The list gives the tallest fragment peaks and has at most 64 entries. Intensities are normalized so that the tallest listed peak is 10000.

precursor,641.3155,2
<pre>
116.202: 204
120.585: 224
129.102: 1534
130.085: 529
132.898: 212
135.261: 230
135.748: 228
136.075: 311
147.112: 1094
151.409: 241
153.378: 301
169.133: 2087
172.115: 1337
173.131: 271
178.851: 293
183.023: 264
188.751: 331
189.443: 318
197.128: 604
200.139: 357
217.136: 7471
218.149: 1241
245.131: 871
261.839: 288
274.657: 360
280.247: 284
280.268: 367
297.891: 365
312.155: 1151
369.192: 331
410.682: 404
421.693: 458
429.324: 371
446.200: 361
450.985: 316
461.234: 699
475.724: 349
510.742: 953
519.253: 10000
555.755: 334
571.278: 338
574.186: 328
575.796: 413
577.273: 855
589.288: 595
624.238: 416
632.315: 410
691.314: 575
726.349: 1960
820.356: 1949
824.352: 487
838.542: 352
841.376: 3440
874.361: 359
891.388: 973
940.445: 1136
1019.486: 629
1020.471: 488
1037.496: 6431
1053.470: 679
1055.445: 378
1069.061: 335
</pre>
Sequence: MLPVDHQNEAK
Confidence in the match: almost certain, 99%
Alternatives: n/a
Mods: none
Matched intensity: 75%
Neutral mass: 1280.616 Da
Order taken from the database: N8-E9
Ions assigned:
<pre>
116.202: 204 unknown
120.585: 224 unknown
129.102: 1534 y1-18
130.085: 529 y1-17
132.898: 212 unknown
135.261: 230 unknown
135.748: 228 unknown
136.075: 311 unknown
147.112: 1094 y1
151.409: 241 unknown
153.378: 301 unknown
169.133: 2087 int. PV-28
172.115: 1337 unknown
173.131: 271 unknown
178.851: 293 unknown
183.023: 264 unknown
188.751: 331 unknown
189.443: 318 unknown
197.128: 604 int. PV
200.139: 357 y2-18
217.136: 7471 a2
218.149: 1241 y2
245.131: 871 b2
261.839: 288 unknown
274.657: 360 unknown
280.247: 284 unknown
280.268: 367 unknown
297.891: 365 unknown
312.155: 1151 int. PVD
369.192: 331 unknown
410.682: 404 unknown
421.693: 458 unknown
429.324: 371 unknown
446.200: 361 unknown
450.985: 316 unknown
461.234: 699 y4
475.724: 349 unknown
510.742: 953 y9-17^2+
519.253: 10000 y9^2+
555.755: 334 unknown
571.278: 338 y5-18
574.186: 328 unknown
575.796: 413 y10^2+
577.273: 855 int. PVDHQ
589.288: 595 y5
624.238: 416 unknown
632.315: 410 prec-18^2+
691.314: 575 int. PVDHQN
726.349: 1960 y6
820.356: 1949 unknown
824.352: 487 y7-17
838.542: 352 unknown
841.376: 3440 y7
874.361: 359 unknown
891.388: 973 unknown
940.445: 1136 y8
1019.486: 629 y9-18
1020.471: 488 y9-17
1037.496: 6431 y9
1053.470: 679 unknown
1055.445: 378 unknown
1069.061: 335 unknown
</pre>

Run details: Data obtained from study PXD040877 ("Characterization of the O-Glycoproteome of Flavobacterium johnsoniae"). Taxonomy: Flavobacterium johnsoniae UW101. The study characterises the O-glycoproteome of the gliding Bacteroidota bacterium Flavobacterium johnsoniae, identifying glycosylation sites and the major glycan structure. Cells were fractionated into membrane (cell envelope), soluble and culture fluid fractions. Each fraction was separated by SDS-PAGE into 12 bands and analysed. Proteins were subjected to digestion with trypsin. Measurements were performed with Orbitrap Fusion Lumos as the instrument.